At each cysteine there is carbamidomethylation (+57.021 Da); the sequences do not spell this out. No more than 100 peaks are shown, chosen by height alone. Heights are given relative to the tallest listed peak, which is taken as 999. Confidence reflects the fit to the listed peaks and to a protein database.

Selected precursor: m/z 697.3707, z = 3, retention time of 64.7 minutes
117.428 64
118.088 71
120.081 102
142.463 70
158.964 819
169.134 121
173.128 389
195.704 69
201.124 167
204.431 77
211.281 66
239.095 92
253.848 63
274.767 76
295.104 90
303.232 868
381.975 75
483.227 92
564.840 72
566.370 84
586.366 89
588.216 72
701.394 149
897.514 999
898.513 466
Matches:
- TVFVSSSMGPSIPVDINALR (0.60)
Neutral mass: 2089.090 Da
Peak labels: 586.366 y(5)+, 701.394 y(6)+, 897.514 y(8)+, 201.124 b(2)+, 173.128 a(2)+, 120.081 immonium F, 898.513 y(8)+ isotope

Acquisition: Taxonomy: Synechocystis sp. PCC 6803. Conditions of this sample: strain: FLAG-ChlG/ΔchlG/ΔhliC; genotype: FLAG-tagged ChlG, chlG deletion, hliC knockout; material: thylakoid membranes; treatment: high light (300 µmol photons m-2 s-1); time: 2 h high light; medium: BG11; extract: anti-FLAG pulldown of FLAG-ChlG complexes. Enzymatic digestion was performed using trypsin. Measurements were performed with Q Exactive HF as the instrument.